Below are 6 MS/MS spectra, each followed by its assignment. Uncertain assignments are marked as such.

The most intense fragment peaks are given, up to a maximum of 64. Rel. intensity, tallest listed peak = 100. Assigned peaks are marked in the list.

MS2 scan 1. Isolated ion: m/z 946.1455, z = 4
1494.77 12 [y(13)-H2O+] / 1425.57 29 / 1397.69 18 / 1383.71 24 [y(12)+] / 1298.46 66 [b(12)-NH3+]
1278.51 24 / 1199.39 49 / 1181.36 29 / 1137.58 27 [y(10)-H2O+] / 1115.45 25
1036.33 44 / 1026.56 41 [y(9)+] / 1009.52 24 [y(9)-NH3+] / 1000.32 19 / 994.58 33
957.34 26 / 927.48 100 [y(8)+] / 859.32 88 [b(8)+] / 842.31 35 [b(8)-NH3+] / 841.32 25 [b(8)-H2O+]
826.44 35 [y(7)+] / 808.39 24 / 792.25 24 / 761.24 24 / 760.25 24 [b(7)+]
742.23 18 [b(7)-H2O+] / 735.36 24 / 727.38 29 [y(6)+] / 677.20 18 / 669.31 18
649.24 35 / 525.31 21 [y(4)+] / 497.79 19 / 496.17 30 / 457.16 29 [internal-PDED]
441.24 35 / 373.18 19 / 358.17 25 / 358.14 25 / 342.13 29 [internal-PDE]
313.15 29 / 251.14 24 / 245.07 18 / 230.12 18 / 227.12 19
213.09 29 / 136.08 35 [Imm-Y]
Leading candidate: DC(+57.02)DPNTGVPDEDGYDDEYVLEDLEVTVSDHIQK
How sure: 0.90
PTMs: carbamidomethylation on C2
Precursor error: -15.3 ppm
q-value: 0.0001
Order not shown by the fragments: D1-G7, P9-E21, D22-E24, S28-D29, H30-K33

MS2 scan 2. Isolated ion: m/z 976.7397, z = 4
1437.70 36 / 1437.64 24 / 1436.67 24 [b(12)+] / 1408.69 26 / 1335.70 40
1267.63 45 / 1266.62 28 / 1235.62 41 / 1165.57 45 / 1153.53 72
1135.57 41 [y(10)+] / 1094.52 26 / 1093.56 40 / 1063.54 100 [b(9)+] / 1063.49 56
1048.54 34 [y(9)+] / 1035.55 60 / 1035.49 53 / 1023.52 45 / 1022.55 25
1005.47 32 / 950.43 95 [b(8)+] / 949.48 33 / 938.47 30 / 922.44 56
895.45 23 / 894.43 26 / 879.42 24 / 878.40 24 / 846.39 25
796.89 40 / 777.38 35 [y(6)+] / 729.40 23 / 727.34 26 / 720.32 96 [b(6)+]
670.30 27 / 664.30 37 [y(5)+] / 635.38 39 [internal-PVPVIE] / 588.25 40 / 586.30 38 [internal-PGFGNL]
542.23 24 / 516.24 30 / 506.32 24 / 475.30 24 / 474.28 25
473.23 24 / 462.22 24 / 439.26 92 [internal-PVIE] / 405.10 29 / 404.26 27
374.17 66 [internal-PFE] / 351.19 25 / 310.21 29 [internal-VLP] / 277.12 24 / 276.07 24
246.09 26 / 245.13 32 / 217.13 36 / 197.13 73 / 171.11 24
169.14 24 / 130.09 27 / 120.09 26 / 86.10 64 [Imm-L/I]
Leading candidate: YGIRDDMVLPFEPVPVIEIPGFGNLSAVTIC(+57.02)DELK
How sure: 0.60
Competing matches: none of these [0.40]

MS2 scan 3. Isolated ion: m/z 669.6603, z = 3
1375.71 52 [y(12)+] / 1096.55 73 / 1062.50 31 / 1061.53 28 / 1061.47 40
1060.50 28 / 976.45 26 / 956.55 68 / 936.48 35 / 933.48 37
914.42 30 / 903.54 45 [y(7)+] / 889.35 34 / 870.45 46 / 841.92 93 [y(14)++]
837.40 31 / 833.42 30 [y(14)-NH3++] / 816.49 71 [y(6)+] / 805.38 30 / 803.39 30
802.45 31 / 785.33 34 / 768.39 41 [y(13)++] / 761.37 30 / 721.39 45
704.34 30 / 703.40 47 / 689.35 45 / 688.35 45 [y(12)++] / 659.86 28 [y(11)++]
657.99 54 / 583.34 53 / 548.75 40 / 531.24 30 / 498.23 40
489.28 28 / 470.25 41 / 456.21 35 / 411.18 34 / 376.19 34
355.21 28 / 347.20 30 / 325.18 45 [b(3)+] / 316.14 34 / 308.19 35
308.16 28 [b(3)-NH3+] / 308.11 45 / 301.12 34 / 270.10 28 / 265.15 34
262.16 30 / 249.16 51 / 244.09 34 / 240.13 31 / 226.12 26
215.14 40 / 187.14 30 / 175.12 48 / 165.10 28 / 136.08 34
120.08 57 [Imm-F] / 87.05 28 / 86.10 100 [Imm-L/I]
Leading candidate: NPLFC(+57.02)GAENTSLWELKK
How sure: 0.90
PTMs: carbamidomethylation on C5
Precursor error: -17.0 ppm
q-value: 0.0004
Order not shown by the fragments: N1-L3, A7-T10, L12-K17

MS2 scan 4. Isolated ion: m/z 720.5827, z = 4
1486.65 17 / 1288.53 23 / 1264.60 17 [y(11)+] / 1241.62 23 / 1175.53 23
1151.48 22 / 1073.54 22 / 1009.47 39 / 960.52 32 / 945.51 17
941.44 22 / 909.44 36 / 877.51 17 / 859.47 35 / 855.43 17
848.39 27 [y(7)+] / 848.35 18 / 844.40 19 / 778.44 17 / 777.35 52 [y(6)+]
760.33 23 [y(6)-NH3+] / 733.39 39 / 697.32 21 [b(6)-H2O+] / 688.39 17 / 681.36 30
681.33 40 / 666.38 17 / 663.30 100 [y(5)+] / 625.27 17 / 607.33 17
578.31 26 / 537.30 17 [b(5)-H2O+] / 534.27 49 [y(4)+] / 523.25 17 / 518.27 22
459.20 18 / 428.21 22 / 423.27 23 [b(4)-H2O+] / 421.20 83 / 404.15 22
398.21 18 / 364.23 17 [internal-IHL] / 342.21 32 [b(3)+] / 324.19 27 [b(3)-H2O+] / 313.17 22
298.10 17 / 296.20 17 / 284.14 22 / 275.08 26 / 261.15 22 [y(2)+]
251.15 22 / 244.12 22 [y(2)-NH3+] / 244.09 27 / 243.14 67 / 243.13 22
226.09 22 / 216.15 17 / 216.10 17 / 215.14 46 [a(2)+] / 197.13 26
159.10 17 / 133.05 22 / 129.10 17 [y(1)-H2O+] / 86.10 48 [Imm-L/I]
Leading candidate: ELVVNC(+57.02)C(+57.02)TEFIHLISSEANEIC(+57.02)NK
How sure: 0.90
PTMs: carbamidomethylation on C6, carbamidomethylation on C7 and carbamidomethylation on C22
Precursor error: -9.8 ppm
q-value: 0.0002
Order not shown by the fragments: E1-V3, V4-L13, I14-E17, I21-C22, N23-K24

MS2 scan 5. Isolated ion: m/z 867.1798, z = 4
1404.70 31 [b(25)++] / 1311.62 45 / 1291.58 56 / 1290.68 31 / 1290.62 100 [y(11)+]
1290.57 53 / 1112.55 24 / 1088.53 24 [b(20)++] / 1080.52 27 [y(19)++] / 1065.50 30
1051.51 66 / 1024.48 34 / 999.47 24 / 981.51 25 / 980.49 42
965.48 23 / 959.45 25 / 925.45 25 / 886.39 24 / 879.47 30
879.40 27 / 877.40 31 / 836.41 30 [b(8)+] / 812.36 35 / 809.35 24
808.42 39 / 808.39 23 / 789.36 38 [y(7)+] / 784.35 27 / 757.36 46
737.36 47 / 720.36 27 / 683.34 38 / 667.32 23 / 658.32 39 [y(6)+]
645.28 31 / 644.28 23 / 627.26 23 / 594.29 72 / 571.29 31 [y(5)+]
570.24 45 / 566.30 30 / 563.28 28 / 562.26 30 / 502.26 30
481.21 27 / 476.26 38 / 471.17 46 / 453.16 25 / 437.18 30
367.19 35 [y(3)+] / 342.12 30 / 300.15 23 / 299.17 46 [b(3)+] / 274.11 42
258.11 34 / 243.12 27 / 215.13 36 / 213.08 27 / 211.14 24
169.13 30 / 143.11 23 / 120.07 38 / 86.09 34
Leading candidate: GLQPVPDEEVIELYGGTQHIPLYQMSGFYGK
How sure: 0.90
PTMs: none
Precursor error: -1.8 ppm
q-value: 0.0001
Order not shown by the fragments: G1-Q3, P4-E8, E9-E12, L13-I20, P21-Q24, G27-F28, Y29-K31

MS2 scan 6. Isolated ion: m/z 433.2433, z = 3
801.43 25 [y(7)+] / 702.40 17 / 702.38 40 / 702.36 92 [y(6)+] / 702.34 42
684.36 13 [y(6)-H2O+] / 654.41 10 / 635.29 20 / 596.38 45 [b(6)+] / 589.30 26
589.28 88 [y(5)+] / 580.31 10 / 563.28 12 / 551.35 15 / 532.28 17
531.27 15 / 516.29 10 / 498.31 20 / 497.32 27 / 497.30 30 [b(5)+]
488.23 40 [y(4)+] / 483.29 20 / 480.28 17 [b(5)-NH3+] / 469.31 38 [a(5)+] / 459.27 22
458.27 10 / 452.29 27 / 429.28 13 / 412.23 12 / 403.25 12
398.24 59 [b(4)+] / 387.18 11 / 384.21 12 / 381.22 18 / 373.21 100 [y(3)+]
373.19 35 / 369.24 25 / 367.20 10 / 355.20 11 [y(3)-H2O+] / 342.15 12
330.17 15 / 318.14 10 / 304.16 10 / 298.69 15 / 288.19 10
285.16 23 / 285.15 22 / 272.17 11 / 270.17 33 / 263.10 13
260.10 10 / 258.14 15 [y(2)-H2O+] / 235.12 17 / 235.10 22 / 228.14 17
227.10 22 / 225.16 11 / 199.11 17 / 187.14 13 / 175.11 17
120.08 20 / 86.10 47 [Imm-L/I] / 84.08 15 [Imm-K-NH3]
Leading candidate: LGVQVVITDPEK
How sure: 0.90
PTMs: none
Precursor error: -16.0 ppm
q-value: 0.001
Order not shown by the fragments: L1-Q4, P10-K12

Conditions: Organism: Homo sapiens. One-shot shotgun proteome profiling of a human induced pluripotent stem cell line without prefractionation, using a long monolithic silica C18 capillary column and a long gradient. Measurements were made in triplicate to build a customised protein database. The enzyme used for digestion was trypsin. The instrument used was TripleTOF 5600.